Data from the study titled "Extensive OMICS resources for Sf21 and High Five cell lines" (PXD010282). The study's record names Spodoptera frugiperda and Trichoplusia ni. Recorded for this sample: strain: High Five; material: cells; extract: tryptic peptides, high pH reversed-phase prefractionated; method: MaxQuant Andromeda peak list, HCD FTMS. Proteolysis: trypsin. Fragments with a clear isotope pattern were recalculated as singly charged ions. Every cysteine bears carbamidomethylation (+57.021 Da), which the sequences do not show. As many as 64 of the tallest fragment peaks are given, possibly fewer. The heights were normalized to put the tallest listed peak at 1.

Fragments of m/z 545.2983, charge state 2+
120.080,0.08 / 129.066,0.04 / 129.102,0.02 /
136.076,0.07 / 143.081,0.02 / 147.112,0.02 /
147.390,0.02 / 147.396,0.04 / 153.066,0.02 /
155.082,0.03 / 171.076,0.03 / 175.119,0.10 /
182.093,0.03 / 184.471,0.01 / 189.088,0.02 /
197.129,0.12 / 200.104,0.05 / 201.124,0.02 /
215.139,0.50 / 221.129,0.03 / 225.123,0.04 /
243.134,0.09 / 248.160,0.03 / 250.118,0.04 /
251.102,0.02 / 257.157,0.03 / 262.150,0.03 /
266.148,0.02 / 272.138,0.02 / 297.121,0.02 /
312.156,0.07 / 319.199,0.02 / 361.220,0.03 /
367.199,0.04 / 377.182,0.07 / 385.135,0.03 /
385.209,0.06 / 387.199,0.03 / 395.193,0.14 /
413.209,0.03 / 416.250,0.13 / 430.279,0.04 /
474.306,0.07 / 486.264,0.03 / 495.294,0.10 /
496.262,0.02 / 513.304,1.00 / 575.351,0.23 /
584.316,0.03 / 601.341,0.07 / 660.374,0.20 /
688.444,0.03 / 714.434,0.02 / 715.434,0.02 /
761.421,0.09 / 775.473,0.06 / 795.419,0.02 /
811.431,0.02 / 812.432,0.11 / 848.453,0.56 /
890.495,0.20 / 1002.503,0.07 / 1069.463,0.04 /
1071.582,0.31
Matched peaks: y1 +R = 175.119, y2 +S = 262.150, y3 +V = 361.220, y4 +L = 474.306, y5 +T = 575.351, y6 +L = 688.444, y7 +S = 775.473, y8 +D = 890.495, b2 +QA = 200.104, b2-H2O = 182.093, b3-H2O = 297.121, b4-NH3 = 385.135, b8-NH3 = 811.431
Top candidate: QADSLTLVSR
Certainty: 99%
Matched intensity: 16%
Backbone bonds with an ion: 8 of 9
Organism: Trichoplusia ni
Stretches of unproven order: Q1-A2